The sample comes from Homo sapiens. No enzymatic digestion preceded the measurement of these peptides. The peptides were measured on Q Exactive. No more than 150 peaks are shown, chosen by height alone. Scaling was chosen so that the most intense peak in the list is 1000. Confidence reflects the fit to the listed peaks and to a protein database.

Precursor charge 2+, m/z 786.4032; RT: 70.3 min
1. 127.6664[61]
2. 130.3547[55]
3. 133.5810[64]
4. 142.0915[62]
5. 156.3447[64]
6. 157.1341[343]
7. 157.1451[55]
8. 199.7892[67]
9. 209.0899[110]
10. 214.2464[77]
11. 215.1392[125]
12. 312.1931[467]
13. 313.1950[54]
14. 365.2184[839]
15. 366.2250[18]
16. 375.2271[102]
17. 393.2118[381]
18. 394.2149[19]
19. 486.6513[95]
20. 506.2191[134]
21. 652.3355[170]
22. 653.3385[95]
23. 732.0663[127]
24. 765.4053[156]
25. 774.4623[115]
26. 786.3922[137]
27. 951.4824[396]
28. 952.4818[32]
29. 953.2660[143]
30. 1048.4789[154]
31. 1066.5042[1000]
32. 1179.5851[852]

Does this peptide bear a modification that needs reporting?
Yes, namely cyclisation to pyroglutamate on the N-terminus.

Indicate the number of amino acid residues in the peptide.
Its length is 14 residues.

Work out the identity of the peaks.
- y3, 375.2271
- y5, 652.3355
- y6, 765.4053
- y8, 951.4824
- y9, 1066.5042
- y10, 1179.5851
- b2, 209.0899
- b4, 393.2118
- y9-H2O, 1048.4789
- a4, 365.2184
- a4 iso1, 366.2250
- b4 iso1, 394.2149
- y5 iso1, 653.3385
- y8 iso1, 952.4818

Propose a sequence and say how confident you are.
(pyro)-QPAIIDGELYNEVK
How sure: 99%

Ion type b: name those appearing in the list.
b2 and b4.

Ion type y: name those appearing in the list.
y3, y5, y6, y8, y9 and y10.